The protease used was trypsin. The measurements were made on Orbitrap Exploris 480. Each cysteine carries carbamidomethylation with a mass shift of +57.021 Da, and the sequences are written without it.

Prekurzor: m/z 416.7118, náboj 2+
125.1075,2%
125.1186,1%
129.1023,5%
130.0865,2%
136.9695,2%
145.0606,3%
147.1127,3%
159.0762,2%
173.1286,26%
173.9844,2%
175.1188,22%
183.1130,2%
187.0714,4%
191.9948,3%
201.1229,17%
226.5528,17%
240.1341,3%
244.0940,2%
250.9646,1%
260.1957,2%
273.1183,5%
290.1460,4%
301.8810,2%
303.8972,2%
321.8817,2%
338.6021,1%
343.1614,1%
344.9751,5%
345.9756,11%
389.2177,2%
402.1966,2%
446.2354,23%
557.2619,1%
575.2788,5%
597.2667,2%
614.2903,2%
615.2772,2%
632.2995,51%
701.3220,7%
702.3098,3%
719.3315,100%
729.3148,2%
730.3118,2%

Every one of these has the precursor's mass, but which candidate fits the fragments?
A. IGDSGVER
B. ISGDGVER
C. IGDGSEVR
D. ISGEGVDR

Best fit: D

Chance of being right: 99%
Marked peaks: y7 = 719.3315, y6 = 632.2995, a2 = 173.1286, y4 = 446.2354, y1 = 175.1188, b2 = 201.1229, y7-H2O = 701.3220, y5 = 575.2788, y2-NH3 = 273.1183, y2 = 290.1460, int. GE = 187.0714, int. SG = 145.0606, y7-NH3 = 702.3098, b3-H2O = 240.1341, y6-NH3 = 615.2772, int. GE-CO = 159.0762, b2-H2O = 183.1130, int. GEG = 244.0940, y3 = 389.2177, y6-H2O = 614.2903, y5-H2O = 557.2619, int. GEGV = 343.1614